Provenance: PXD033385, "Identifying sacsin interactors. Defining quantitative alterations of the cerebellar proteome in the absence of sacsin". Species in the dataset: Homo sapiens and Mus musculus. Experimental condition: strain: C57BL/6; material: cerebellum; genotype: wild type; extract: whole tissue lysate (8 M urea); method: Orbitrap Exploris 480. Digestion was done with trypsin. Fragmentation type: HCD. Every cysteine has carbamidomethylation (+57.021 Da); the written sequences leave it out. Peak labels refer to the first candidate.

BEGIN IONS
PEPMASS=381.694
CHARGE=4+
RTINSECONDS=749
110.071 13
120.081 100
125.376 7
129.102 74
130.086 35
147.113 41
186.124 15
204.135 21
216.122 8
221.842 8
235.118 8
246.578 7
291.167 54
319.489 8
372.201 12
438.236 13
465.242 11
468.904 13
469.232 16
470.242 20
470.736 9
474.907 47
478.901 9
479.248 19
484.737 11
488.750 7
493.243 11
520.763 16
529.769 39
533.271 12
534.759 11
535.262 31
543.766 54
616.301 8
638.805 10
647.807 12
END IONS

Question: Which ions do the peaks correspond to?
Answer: 147.113 (y1 +K) | 204.135 (y2 +G) | 291.167 (y3 +S) | 438.236 (y4 +F) | 484.737 (y9(2+)) | 533.271 (y10(2+) +P) | 474.907 (y13(3+) +NRS) | 372.201 (b3 +TNR) | 479.248 (b9(2+)) | 543.766 (b10(2+) +E) | 129.102 (y1-18) | 130.086 (y1-17) | 186.124 (y2-18) | 470.242 (b9-18(2+)) | 470.736 (b9-17(2+)) | 534.759 (b10-18(2+)) | 535.262 (b10-17(2+)) | 120.081 (immonium F)

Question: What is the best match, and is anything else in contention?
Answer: {"TNRSPTRGSEFSGK": 0.99}

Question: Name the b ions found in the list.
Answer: b3, b9 and b10.

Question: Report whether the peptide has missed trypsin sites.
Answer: 2, namely after R3 and R7.